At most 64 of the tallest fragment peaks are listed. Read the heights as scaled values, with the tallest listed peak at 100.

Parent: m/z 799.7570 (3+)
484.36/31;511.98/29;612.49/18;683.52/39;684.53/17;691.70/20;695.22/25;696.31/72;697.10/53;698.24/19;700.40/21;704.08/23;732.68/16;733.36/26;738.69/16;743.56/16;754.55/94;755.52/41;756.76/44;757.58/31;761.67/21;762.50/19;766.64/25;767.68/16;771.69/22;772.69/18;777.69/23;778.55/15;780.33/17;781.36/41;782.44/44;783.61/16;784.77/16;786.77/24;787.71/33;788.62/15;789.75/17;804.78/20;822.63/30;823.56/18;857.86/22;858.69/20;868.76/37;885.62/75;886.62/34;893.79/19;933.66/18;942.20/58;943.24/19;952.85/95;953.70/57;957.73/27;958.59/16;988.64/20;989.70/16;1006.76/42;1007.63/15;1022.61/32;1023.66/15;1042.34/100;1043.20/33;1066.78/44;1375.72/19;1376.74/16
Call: NSIAEFKPEIVFHMAAQPLVR, near certain
Modified residues: none | Precursor error: -7.6 ppm | Share of listed intensity explained: 42% | Backbone bonds with an ion: 12 of 20 | Measured neutral mass: 2396.249 Da
Fragment assignments: 1042.34: y18++, 754.55: y7, 885.62: y8, 942.20: y16++, 1006.76: y17++, 755.52: y7 isotope, 683.52: y6, 868.76: y15++, 886.62: y8 isotope, 1022.61: y9, 484.36: y4, 822.63: b14++, 511.98: y9++, 957.73: b17++, 804.78: y14++, 691.70: y12++, 1375.72: b12, 893.79: b16++, 612.49: y5, 684.53: y6 isotope, 1376.74: b12 isotope, 1023.66: y9 isotope

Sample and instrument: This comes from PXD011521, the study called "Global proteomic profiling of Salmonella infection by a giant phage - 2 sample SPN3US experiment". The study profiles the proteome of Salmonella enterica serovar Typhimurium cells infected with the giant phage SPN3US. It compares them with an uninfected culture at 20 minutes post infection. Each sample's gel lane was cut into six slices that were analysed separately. Digestion enzyme: trypsin. The mass spectrometer used for acquisition was LTQ Orbitrap Velos. Fragments were measured at unit resolution, so match them within 0.5 m/z.